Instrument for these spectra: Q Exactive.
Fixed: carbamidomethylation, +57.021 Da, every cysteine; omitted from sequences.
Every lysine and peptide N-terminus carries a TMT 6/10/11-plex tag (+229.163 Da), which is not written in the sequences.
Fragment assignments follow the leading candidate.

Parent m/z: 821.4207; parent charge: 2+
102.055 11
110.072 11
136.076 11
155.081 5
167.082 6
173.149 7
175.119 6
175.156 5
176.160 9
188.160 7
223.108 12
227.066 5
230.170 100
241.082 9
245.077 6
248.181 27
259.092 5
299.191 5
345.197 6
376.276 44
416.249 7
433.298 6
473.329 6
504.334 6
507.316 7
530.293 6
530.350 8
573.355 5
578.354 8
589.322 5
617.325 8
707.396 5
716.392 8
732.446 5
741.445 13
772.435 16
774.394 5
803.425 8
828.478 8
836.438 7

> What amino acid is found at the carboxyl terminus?
The residue is lysine (K).

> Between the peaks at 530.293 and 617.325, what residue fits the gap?
The residue mass of serine (S) is 87.032, which matches the gap of 87.032.

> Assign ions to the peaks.
y1 +K 376.276
y2 +G 433.298
y3 +A 504.334
b1 +W 416.249
b2 +N 530.293
b3 +S 617.325
b4 +V 716.392
b5 +S 803.425
y4-98 573.355
y6-98 741.445
y7-98 828.478
precursor-98(2+) 772.435
tag ion 230.170

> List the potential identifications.
WNSVSPAS[Phospho]AGK
Conf.: confident

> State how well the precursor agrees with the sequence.
Theoretical m/z = 821.4237, thus error = -3.7 ppm.

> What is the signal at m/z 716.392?
Peak m/z 716.392 -> b4: the first 4 residues (WNSV), charge 1+.